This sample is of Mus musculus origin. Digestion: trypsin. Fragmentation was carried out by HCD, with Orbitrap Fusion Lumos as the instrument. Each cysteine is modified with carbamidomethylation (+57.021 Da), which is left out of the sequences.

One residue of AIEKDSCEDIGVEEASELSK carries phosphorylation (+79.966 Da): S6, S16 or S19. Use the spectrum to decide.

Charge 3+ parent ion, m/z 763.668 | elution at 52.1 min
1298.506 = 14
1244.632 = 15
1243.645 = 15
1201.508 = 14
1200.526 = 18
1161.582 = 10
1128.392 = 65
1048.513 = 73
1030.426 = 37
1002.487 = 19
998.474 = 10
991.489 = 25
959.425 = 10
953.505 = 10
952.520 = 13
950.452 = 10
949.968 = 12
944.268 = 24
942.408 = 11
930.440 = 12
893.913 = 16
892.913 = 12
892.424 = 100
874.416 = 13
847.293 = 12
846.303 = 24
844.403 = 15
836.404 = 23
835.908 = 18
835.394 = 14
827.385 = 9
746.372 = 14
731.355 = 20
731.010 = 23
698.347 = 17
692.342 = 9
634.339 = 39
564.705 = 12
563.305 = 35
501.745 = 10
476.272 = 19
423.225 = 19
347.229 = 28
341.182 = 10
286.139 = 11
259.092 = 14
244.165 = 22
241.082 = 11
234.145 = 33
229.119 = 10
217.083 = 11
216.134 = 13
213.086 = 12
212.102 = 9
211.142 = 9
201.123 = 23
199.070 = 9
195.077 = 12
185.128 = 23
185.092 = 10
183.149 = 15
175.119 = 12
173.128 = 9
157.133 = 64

Judged by y8 at 892.424, y10 at 1048.513 and b9 at 1128.392, the fit is to S6 and not to S16. Judged by y8 at 892.424, y10 at 1048.513 and b9 at 1128.392, the fit is to S6 and not to S19. Site = S6; peptide = AIEKDS[+79.9663]CEDIGVEEASELSK.

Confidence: near certain, 99%
Assignments: a2 at 157.133; int. LS-CO at 173.128; b2 at 185.128; int. SE-H2O at 199.070; int. LS at 201.123; y2-H2O at 216.134; int. SE at 217.083; int. DI at 229.119; y2 at 234.145; int. EE-H2O at 241.082; int. EE at 259.092; int. DIG at 286.139; y3 at 347.229; y4 at 476.272; y5 at 563.305; b9(2+) at 564.705; y6 at 634.339; p-H3PO4(3+) at 731.010; y8-H2O at 874.416; y8 at 892.424; y9 at 991.489; b9-H3PO4 at 1030.426; y10 at 1048.513; b9 at 1128.392; b11-H3PO4 at 1200.526; b11 at 1298.506